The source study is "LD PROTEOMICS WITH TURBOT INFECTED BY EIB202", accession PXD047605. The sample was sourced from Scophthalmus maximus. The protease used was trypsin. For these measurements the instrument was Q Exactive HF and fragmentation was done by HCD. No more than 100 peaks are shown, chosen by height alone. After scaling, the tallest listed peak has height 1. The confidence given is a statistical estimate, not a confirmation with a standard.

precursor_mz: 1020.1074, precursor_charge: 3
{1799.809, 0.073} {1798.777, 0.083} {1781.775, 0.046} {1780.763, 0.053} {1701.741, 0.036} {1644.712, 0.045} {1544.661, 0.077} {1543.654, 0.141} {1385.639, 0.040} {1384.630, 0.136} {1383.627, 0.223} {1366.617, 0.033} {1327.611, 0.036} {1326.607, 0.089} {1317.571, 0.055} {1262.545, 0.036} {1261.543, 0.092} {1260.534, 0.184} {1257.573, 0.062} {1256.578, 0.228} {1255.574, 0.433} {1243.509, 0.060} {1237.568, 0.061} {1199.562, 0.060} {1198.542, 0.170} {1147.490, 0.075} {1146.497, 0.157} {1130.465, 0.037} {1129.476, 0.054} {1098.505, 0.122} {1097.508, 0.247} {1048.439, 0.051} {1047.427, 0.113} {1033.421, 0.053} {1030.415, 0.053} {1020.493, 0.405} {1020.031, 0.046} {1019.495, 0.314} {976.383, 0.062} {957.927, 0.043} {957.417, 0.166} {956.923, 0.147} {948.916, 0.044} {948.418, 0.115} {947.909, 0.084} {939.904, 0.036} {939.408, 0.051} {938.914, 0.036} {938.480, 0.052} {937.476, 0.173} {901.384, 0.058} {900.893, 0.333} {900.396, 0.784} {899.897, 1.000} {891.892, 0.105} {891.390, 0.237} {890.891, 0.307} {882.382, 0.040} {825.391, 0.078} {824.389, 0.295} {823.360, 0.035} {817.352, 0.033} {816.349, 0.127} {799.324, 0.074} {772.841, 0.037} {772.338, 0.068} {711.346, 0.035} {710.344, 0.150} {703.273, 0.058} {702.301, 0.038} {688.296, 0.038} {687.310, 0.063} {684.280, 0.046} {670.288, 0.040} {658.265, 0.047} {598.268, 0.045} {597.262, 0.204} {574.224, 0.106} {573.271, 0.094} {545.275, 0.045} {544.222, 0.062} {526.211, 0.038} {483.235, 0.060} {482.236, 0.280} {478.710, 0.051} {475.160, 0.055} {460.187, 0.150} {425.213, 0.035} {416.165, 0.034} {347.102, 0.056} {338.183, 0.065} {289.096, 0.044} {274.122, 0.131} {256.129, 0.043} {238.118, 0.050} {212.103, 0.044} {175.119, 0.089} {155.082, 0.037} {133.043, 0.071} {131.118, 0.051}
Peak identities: {"175.119": "y1 +R", "338.183": "y2 +Y", "425.213": "y3 +S", "482.236": "y4 +G", "597.262": "y5 +D", "710.344": "y6 +L", "824.389": "y7 +N", "937.476": "y8 +L", "1097.508": "y9 +C[Carbamidomethyl]", "1198.542": "y10 +T", "1255.574": "y11 +G", "1326.607": "y12 +A", "1383.627": "y13 +G", "1543.654": "y14 +C[Carbamidomethyl]", "772.338": "y14^2+", "1644.712": "y15 +T", "1701.741": "y16 +G", "1798.777": "y17 +P", "899.897": "y17^2+", "956.923": "y18^2+ +N", "1243.509": "y23^2+", "274.122": "b2 +LC[Carbamidomethyl]", "460.187": "b4 +AD", "573.271": "b5 +I", "687.310": "b6 +N", "816.349": "b7 +E", "976.383": "b8 +C[Carbamidomethyl]", "1047.427": "b9 +A", "1146.497": "b10 +V", "1260.534": "b11 +N", "1237.568": "y11-18", "1366.617": "y13-17", "1780.763": "y17-18", "890.891": "y17-18^2+", "947.909": "y18-18^2+", "948.418": "y18-17^2+", "670.288": "b6-17", "799.324": "b7-17", "1030.415": "b9-17", "1129.476": "b10-17", "545.275": "a5", "155.082": "int(PG)", "212.103": "int(NP)", "238.118": "int(PGT-18)", "256.129": "int(PGT)", "289.096": "int(C[Carbamidomethyl]GA)", "347.102": "int(C[Carbamidomethyl]AD)", "475.160": "int(NEC[Carbamidomethyl]A)", "544.222": "int(PGTC[Carbamidomethyl]GA)", "133.043": "immonium C(cam)", "483.235": "y4 isotope", "598.268": "y5 isotope", "711.346": "y6 isotope", "772.841": "y14^2+ isotope", "817.352": "b7 isotope", "825.391": "y7 isotope", "891.390": "y17-18^2+ isotope", "891.892": "y17-18^2+ 2nd isotope", "900.396": "y17^2+ isotope", "900.893": "y17^2+ 2nd isotope", "938.480": "y8 isotope", "948.916": "y18-17^2+ isotope", "957.417": "y18^2+ isotope", "1048.439": "b9 isotope", "1098.505": "y9 isotope", "1256.578": "y11 isotope", "1257.573": "y11 2nd isotope", "1261.543": "b11 isotope", "1262.545": "b11 2nd isotope", "1327.611": "y12 isotope", "1384.630": "y13 isotope", "1385.639": "y13 2nd isotope", "1544.661": "y14 isotope", "1781.775": "y17-18 isotope"}
ID: LC[Carbamidomethyl]ADINEC[Carbamidomethyl]AVNPGTC[Carbamidomethyl]GAGTC[Carbamidomethyl]LNLDGSYR
Posterior probability: 0.99
Molecular formula: C122H196N38O46S4
Monoisotopic mass: 3057.3049 Da
Matched intensity: 83%
Observed mass: 3057.300 Da